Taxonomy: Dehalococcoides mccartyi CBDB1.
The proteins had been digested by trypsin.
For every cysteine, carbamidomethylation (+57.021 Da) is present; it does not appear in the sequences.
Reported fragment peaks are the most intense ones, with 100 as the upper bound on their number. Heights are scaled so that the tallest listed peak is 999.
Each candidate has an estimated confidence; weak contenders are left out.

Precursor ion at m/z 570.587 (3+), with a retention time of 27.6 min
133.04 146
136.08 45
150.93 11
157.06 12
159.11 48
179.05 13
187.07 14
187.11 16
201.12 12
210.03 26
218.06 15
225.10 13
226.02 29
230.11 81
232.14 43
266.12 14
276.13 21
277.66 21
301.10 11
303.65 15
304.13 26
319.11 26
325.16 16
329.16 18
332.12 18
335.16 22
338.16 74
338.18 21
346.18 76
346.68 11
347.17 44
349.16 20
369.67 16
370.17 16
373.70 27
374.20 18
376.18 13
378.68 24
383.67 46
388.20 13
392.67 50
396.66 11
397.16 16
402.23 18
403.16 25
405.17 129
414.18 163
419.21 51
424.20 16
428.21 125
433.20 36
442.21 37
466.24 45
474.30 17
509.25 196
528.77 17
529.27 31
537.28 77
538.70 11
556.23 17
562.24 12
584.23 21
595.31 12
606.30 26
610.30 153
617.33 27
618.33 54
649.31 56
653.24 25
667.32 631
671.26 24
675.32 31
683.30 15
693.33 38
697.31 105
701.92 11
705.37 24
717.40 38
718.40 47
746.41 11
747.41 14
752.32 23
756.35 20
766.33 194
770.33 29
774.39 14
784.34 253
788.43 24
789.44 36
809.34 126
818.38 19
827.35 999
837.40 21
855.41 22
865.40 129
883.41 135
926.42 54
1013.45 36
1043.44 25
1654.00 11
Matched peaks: y2 232.14 | y3 346.18 | y4 509.25 | y5 610.30 | y6 667.32 | y7 827.35 | y7^2 414.18 | y8 926.42 | y9 1013.45 | b2 201.12 | b3 338.18 | b4 466.24 | b5 537.28 | b6 697.31 | b6^2 349.16 | b7 784.34 | b7^2 392.67 | b8 883.41 | b8^2 442.21 | b9 1043.44 | y3-NH3 329.16 | y6-H2O 649.31 | y6-H2O^2 325.16 | y7-H2O 809.34 | y7-H2O^2 405.17 | b7-H2O 766.33 | b7-H2O^2 383.67 | b8-H2O 865.40 | b8-H2O^2 433.20 | a7 756.35 | a8 855.41 | internal-SV-CO 159.11 | internal-SV 187.11 | internal-CG 218.06 | internal-SH 225.10 | internal-HQ 266.12 | internal-ACS-H2O 301.10 | internal-ACS 319.11 | internal-SHQA 424.20 | imm. C(cam) 133.04 | imm. Y 136.08
Rank 1: LSHQACSVCGTYNGR (99%)
PTMs: only the fixed ones
Chemical formula: C68H108N24O24S2
Theoretical neutral mass: 1708.7410 Da
Species: Dehalococcoides mccartyi
Precursor neutral mass: 1708.739 Da
Residues the ladder does not order: L1-S2, G14-R15